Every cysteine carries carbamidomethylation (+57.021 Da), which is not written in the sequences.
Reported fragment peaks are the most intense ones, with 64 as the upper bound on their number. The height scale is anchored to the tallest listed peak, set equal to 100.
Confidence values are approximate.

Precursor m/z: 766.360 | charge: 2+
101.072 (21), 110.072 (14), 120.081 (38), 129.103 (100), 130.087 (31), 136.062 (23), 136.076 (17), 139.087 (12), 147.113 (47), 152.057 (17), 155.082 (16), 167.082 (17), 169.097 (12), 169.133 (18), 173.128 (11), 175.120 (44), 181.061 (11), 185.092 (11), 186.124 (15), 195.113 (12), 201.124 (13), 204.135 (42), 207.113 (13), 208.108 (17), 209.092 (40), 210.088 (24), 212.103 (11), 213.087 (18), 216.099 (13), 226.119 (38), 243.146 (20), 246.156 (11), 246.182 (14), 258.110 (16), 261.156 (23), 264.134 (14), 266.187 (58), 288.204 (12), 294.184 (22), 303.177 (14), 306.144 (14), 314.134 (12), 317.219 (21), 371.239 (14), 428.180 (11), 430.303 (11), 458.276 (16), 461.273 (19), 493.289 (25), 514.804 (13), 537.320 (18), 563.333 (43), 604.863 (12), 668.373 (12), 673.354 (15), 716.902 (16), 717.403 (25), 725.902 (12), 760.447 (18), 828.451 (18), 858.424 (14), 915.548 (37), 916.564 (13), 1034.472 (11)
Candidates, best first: {"NKS[+79.9663]AEATATGFLNK": "35%", "NKSAEAT[+79.9663]ATGFLNK": "15%", "NKSAEATAT[+79.9663]GFLNK": "10%", "something unlisted": "40%"}
Observed mass: 1530.705 Da
Fragment matches (first sequence):
147.113 → y1 +K
261.156 → y2 +N
243.146 → b2 +NK
129.103 → y1-H2O
130.087 → y1-NH3
226.119 → b2-NH3
120.081 → imm F

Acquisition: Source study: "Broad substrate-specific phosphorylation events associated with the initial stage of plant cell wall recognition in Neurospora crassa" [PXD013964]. The analysed material came from Neurospora crassa. The study asks how Neurospora crassa changes protein phosphorylation in the first minutes after sensing plant cell wall-related sugars. Sucrose-grown wild-type mycelium was starved briefly, then shifted for 2 min to D-galacturonic acid plus L-rhamnose, D-glucose, D-xylose, cellobiose or glucomannodextrins, or kept for 1 h without carbon, with 4 biological replicates. Global proteome and IMAC-enriched phosphoproteome were measured label-free. For digestion, trypsin was used. Spectra were acquired on Q Exactive.